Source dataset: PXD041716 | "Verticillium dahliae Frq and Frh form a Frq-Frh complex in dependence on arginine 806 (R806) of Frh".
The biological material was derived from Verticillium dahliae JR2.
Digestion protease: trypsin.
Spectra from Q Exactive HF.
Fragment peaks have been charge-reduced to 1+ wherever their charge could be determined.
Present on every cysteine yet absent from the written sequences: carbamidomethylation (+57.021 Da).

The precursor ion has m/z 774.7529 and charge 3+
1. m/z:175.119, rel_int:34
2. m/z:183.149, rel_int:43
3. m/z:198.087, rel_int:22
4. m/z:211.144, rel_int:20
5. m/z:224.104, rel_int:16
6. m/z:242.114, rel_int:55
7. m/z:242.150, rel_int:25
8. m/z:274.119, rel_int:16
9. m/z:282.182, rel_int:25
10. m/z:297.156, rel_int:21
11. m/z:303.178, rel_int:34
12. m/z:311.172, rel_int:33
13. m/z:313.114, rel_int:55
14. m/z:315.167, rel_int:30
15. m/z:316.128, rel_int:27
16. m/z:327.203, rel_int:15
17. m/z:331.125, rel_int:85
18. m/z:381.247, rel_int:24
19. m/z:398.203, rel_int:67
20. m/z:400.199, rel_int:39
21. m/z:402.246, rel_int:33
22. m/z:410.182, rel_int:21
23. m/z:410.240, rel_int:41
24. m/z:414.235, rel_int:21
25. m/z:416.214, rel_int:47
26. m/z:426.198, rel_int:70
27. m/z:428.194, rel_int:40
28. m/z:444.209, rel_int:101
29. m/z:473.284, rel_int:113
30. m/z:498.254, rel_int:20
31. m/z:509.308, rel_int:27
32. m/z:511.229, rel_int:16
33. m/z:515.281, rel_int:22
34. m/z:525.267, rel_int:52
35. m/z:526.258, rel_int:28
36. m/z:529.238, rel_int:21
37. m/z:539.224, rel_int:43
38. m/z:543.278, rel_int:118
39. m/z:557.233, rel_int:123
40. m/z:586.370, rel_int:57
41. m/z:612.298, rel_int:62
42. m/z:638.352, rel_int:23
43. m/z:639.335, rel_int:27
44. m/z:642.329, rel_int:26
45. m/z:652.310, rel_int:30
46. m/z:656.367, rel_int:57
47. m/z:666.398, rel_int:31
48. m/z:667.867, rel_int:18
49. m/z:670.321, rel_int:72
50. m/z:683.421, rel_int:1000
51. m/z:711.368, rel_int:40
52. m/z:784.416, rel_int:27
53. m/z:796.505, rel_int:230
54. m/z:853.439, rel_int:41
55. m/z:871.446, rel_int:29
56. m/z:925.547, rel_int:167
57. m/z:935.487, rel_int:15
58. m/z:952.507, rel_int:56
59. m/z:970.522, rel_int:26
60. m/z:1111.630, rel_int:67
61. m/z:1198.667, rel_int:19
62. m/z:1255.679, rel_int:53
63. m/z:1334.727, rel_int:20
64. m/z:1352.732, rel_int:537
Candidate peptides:
1) ESNIVIQSVPGSWELPIAVQR	0.99
PTMs: none
Calculated monoisotopic mass: 2321.2379 Da
Share of listed intensity explained: 88%
Backbone bonds with an ion: 18 of 20
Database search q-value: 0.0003
Protein: 6,7-dimethyl-8-ribityllumazine synthase (BJF96_g2297, A0A2J8DMF5)
Location: 48-68
Measured neutral mass: 2321.237 Da
Marked peaks:
175.119 y1
183.149 internal-LP-CO
211.144 internal-LP
224.104 internal-PGS-H2O
242.114 internal-PGS
242.150 internal-IQ
274.119 internal-SW
282.182 internal-PIA
297.156 internal-SNI-H2O
303.178 y2
313.114 b3-H2O
315.167 internal-SNI
316.128 internal-WE
327.203 internal-NIV
331.125 b3
381.247 internal-PIAV
402.246 y3
414.235 internal-SNIV
416.214 a4
426.198 b4-H2O
428.194 internal-PGSW
444.209 b4
473.284 y4
509.308 internal-PIAVQ
515.281 a5
525.267 b5-H2O
543.278 b5
557.233 internal-PGSWE
586.370 y5
638.352 b6-H2O
639.335 b6-NH3
656.367 b6
666.398 y6-NH3
667.867 y12-H2O²⁺
670.321 internal-PGSWEL
683.421 y6
784.416 b7
796.505 y7
853.439 b8-H2O
871.446 b8
925.547 y8
952.507 b9-H2O
970.522 b9
1111.630 y9
1198.667 y10
1255.679 y11
1334.727 y12-H2O
1352.732 y12